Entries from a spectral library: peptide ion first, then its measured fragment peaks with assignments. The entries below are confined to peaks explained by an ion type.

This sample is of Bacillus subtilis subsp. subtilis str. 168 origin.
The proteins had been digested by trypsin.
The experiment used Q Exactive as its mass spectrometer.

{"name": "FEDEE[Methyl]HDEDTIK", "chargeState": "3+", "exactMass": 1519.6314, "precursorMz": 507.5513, "peak_mz": [102.056, 110.072, 120.081, 129.102, 130.086, 147.113, 199.072, 217.082, 225.098, 227.067, 245.077, 249.123, 253.094, 260.196, 277.118, 281.124, 361.242, 476.271, 491.728, 500.730, 556.241, 605.318, 622.772, 678.285, 687.296, 720.343, 857.401, 1000.452], "intensity": [39, 89, 999, 101, 129, 179, 14, 39, 11, 18, 32, 175, 15, 26, 36, 11, 33, 13, 12, 12, 13, 21, 37, 19, 11, 66, 97, 14], "label": ["imm E", "imm H", "imm F", "y1-H2O", "y1-NH3", "y1", "int(DT-H2O)", "int(DT)", "int(HD-CO)", "int(ED-H2O)", "int(ED)", "a2", "int(HD)", "y2", "b2", "int(E[Methyl]H)", "y3", "y4", "y8-H2O++", "y8++", "y9-H2O++", "y5", "y10++", "y11-H2O++", "y11++", "y6", "y7", "y8"]}
Confidence in the match: very likely, 85%